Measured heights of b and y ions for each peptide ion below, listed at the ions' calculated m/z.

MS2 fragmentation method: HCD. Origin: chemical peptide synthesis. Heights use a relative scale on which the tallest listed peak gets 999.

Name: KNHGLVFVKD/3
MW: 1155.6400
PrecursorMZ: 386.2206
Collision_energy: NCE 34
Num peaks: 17
134.0448 196 y1
190.6057 137 b3++
219.1164 78 b4++
243.1452 39 b2
254.6419 59 y4++
262.1397 999 y2
275.6584 118 b5++
325.1927 98 b6++
361.2082 274 y3
380.2041 59 b3
398.7269 39 b7++
437.2256 176 b4
508.2766 255 y4
550.3096 216 b5
607.3450 78 y5
649.3780 118 b6
796.4464 78 b7

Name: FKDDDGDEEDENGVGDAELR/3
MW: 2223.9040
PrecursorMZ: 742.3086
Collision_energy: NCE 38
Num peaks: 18
175.1190 220 y1
276.1707 70 b2
288.2030 310 y2
391.1976 20 b3
417.2456 50 y3
488.2827 410 y4
506.2245 40 b4
603.3097 100 y5
621.2515 50 b5
660.3311 999 y6
759.3995 110 y7
793.2999 100 b7
816.4210 220 y8
922.3425 40 b8
930.4639 80 y9
1051.3851 20 b9
1059.5065 20 y10
1166.4120 60 b10

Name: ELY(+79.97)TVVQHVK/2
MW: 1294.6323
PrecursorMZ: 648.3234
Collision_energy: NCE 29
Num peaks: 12
147.1128 410 y1
243.1339 100 b2
246.1812 220 y2
383.2401 430 y3
486.1636 80 b3
511.2987 549 y4
527.2601 450 y8++
583.8021 250 y9++
610.3671 999 y5
709.4355 470 y6
810.4832 809 y7
1053.5128 729 y8